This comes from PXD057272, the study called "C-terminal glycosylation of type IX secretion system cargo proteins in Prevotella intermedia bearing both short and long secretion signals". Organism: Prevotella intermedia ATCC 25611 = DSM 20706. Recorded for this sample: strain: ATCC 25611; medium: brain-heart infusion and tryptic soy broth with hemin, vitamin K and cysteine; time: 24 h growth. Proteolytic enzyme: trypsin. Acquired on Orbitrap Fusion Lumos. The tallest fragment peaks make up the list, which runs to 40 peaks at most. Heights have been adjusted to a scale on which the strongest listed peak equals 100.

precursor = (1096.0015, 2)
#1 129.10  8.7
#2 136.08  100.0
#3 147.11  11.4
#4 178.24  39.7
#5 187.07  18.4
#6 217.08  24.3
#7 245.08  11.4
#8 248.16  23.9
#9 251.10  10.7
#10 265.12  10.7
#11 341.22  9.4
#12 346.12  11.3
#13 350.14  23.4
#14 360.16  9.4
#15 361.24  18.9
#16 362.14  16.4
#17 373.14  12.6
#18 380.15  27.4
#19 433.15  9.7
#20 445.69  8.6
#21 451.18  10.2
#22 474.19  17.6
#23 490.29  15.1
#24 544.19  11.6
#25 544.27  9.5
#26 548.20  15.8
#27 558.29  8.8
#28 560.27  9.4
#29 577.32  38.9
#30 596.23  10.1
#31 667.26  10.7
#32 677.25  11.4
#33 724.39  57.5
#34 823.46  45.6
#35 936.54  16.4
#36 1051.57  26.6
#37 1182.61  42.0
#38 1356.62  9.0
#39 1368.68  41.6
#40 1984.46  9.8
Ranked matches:
1. ADYTDEQWMDIVFSELTK 99%
Mods: none
Formula: C98H143N21O34S
Monoisotopic mass: 2189.9827 Da
Mass error: +2.6 ppm
Intensity explained: 82%
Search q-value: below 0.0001
Observed mass: 2189.988 Da
Marked peaks: y_1-H2O 129.10; imm Y 136.08; y_1 147.11; b_2 187.07; TD internal 217.08; DE internal 245.08; y_2 248.16; YT internal 265.12; TDE internal 346.12; b_3 350.14; MDI internal 360.16; y_3 361.24; DYT-H2O internal 362.14; DEQ internal 373.14; DYT internal 380.15; WMD internal 433.15; b_4 451.18; TDEQ internal 474.19; y_4 490.29; b_5-H2O 548.20; y_5 577.32; b_6-H2O 677.25; y_6 724.39; y_7 823.46; y_8 936.54; y_9 1051.57; y_10 1182.61; y_11 1368.68